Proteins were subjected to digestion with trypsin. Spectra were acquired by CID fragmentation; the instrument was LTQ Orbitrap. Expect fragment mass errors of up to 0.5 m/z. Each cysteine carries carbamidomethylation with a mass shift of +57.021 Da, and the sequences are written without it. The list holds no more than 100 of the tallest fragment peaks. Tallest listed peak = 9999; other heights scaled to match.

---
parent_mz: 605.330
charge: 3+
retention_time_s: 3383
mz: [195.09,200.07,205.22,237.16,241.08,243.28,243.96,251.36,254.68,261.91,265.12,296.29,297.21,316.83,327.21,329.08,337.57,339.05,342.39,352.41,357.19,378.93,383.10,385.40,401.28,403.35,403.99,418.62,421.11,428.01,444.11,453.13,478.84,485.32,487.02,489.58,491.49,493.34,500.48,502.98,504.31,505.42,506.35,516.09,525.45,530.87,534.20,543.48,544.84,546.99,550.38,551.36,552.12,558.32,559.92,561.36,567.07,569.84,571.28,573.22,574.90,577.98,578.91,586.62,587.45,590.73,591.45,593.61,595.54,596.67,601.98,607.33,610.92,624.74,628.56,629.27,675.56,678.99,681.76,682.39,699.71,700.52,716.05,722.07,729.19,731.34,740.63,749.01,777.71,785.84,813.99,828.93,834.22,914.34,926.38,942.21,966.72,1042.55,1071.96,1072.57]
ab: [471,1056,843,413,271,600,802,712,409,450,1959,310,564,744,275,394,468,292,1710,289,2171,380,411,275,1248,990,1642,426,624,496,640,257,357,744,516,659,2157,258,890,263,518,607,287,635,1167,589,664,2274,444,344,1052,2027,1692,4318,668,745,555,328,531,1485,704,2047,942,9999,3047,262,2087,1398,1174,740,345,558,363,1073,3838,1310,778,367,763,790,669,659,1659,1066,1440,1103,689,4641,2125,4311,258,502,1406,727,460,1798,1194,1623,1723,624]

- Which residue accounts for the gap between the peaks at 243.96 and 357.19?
  The match is leucine or isoleucine (L/I): gap 113.23, residue mass 113.08.

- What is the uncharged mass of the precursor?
  1812.968 Da, the result of (m/z minus 1.00728) times 3.

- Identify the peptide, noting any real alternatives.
  NEIPEVFAGDIAAAVGLK
Match confidence: confident, 99%
Competing matches: none close

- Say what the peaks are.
  b15 2+ = 749.01; y6 = 558.32; y16 2+ = 785.84; b12 2+ = 628.56; b3 = 357.19; b11 2+ = 593.61; b2 = 243.96; b6 = 682.39; b10 = 1072.57; y11 2+ = 493.34

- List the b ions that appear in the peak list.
  b2, b3, b6, b10, b11, b12 and b15.

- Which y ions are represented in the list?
  y6, y11 and y16.

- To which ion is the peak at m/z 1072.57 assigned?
  The identity of the m/z 1072.57 peak is b10: the first 10 residues (NEIPEVFAGD), charge 1+.

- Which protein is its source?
  Elongation factor G (fusA, A0A2T5IP98), residues 364 to 381.